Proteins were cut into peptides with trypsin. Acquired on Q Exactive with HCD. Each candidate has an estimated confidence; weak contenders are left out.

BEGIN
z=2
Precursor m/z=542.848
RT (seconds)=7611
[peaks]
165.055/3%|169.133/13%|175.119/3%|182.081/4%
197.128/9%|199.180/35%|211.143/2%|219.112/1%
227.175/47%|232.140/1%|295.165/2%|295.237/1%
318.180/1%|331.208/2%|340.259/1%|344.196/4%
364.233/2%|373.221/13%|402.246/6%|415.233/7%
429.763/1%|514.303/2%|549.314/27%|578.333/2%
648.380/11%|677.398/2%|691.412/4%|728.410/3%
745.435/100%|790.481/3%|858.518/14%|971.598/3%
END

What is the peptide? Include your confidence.
ILIPVFAVGR
Estimated probability: 99%

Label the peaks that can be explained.
169.133  internal-PV-CO
175.119  y1
197.128  internal-PV
199.180  a2
211.143  internal-IP
219.112  internal-FA
227.175  b2
232.140  y2
318.180  internal-VFA
331.208  y3
340.259  b3
344.196  internal-PVF
373.221  y7 2+
402.246  y4
415.233  internal-PVFA
429.763  y8 2+
514.303  internal-PVFAV
549.314  y5
648.380  y6
728.410  y7-NH3
745.435  y7
858.518  y8
971.598  y9

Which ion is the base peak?
What appears at m/z 745.435 is y7, namely the last 7 residues (PVFAVGR), charge 1+.

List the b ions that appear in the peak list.
b2 and b3.

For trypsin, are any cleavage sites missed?
None present.

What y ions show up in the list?
y1, y2, y3, y4, y5, y6, y7, y8 and y9.